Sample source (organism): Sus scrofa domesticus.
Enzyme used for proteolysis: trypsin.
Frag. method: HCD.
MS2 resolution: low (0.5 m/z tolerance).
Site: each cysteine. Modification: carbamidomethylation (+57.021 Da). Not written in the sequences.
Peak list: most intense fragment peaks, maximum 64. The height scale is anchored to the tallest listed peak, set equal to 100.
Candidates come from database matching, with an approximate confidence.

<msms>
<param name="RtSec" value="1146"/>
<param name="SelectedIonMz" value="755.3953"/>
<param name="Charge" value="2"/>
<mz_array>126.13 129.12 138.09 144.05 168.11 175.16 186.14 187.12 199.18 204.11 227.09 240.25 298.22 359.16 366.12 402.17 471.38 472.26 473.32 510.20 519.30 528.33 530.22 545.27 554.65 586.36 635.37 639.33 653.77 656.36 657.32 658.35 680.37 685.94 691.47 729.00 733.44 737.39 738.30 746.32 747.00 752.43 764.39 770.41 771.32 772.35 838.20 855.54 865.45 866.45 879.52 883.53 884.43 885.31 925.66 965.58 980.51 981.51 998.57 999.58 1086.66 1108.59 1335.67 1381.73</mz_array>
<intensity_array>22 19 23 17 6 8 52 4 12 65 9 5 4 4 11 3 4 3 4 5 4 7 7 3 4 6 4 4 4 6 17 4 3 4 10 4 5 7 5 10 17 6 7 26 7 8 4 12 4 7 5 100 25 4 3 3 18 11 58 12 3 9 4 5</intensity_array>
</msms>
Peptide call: KGSEKTDEYLLAR
Chance of being right: 90%
Modified residues: none; Calculated mass: 1508.7835 Da; Error: -4.9 ppm; Explained intensity: 22%; Neutral mass: 1508.776 Da; Residues whose order the peaks leave open: S3-E4, Y9-L10, L11-A12
Labelled peaks:
168.11: b2-H2O
175.16: y1
186.14: b2
359.16: y3
402.17: b4
530.22: b5
635.37: y5
691.47: y12 2+
746.32: b7
764.39: y6
879.52: y7
980.51: y8
981.51: y8 13C
1108.59: y9
1335.67: b12
1381.73: y12